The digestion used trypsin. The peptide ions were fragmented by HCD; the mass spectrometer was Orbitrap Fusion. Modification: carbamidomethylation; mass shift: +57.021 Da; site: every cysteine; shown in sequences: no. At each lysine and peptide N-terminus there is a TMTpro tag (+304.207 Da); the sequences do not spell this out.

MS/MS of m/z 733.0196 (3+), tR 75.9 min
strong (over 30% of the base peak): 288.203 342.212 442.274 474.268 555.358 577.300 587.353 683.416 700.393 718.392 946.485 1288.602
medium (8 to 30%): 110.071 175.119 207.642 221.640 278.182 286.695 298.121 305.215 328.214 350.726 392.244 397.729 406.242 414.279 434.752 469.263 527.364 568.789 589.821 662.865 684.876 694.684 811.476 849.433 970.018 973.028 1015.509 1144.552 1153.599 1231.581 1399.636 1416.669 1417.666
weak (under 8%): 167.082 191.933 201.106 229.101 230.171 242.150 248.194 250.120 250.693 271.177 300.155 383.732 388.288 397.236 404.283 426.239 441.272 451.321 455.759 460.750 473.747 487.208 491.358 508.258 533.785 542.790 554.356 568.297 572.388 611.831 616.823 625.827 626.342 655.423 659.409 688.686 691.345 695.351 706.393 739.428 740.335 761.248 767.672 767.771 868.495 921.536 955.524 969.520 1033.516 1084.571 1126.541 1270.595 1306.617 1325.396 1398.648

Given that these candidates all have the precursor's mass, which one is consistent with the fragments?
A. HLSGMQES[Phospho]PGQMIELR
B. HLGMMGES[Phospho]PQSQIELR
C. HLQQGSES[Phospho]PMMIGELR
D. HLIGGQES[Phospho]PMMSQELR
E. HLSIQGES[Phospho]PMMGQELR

C

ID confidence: 0.98
Peaks accounted for: 175.12 (y1+) | 288.20 (y2+) | 474.27 (y4+) | 587.35 (y5+) | 718.39 (y6+) | 849.43 (y7+) | 946.49 (y8+) | 473.75 (y8++) | 442.27 (b1+) | 221.64 (b1++) | 555.36 (b2+) | 278.18 (b2++) | 683.42 (b3+) | 342.21 (b3++) | 811.48 (b4+) | 406.24 (b4++) | 868.50 (b5+) | 434.75 (b5++) | 955.52 (b6+) | 1084.57 (b7+) | 542.79 (b7++) | 740.34 (b10++) | 271.18 (y2-NH3+) | 1015.51 (y9-H3PO4+) | 508.26 (y9-H3PO4++) | 1144.55 (y10-H3PO4+) | 1231.58 (y11-H3PO4+) | 1288.60 (y12-H3PO4+) | 1416.67 (y13-H3PO4+) | 397.24 (b4-H2O++) | 397.73 (b4-NH3++) | 426.24 (b5-NH3++) | 469.26 (b6-H2O++) | 533.79 (b7-H2O++) | 1153.60 (b8-H3PO4+) | 577.30 (b8-H3PO4++) | 625.83 (b9-H3PO4++) | 691.35 (b10-H3PO4++) | 414.28 (a1+) | 527.36 (a2+) | 655.42 (a3+) | 201.11 (internal PM-CO) | 229.10 (internal PM) | 242.15 (internal LQ) | 300.16 (internal IGE) | 110.07 (imm H) | 305.22 (intact tag) | 1417.67 (y13-H3PO4+ 13C)